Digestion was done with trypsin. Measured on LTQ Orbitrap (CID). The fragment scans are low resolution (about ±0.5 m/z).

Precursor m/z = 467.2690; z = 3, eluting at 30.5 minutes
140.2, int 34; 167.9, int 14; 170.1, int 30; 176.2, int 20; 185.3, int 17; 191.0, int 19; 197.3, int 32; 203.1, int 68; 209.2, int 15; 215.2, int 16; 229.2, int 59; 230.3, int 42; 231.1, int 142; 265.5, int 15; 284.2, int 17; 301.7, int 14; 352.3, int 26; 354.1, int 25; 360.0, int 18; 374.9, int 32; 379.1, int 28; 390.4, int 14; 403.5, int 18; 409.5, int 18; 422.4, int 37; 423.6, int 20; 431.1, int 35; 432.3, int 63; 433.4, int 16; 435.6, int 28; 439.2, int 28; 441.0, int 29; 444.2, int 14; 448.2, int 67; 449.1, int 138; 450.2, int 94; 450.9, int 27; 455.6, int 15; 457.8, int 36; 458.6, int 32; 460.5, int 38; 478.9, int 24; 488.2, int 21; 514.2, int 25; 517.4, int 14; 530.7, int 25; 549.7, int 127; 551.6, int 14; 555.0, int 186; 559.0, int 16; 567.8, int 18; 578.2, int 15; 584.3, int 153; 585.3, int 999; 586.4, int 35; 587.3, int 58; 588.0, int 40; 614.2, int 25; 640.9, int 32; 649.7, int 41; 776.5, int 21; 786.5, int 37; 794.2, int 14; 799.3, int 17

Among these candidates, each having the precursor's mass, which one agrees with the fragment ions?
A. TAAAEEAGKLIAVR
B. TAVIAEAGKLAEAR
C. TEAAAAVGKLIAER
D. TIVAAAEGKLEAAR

TEAAAAVGKLIAER (C).

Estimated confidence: 0.99
Interpreted peaks: 585.3 [y12^2]; 584.3 [y5-17]; 231.1 [b2]; 549.7 [y11^2]; 203.1 [a2]; 786.5 [y7]; 478.9 [y9^2]; 488.2 [y4]